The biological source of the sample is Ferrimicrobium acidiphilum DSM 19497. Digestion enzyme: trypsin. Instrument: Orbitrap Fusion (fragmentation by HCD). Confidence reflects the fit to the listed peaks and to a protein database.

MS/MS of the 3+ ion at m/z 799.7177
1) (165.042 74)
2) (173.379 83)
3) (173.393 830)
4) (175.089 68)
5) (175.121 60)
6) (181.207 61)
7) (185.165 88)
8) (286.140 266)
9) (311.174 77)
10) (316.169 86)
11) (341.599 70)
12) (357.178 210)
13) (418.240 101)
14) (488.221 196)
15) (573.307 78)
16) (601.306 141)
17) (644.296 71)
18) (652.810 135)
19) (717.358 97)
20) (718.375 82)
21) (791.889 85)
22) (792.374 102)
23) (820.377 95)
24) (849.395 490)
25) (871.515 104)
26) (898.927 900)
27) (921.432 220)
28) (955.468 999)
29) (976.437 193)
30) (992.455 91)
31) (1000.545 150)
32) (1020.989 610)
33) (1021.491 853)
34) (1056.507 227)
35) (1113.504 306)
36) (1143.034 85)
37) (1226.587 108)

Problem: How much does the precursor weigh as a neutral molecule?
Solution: 2396.131 Da = 3 × (m/z − 1.00728).

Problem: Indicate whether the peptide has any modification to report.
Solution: The answer is no.

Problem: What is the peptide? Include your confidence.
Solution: GDLAMLVDENLIHGSDSPASAER
ID confidence: very high

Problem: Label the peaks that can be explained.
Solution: 175.121 y1, 286.140 b3, 316.169 internal-LAM, 357.178 b4, 488.221 b5, 573.307 a6, 601.306 b6, 717.358 y7, 791.889 y15++, 849.395 y16++, 898.927 y17++, 955.468 y18++, 976.437 y10, 1020.989 y19++, 1021.491 y19++ iso1, 1056.507 y20++, 1113.504 y11, 1226.587 y12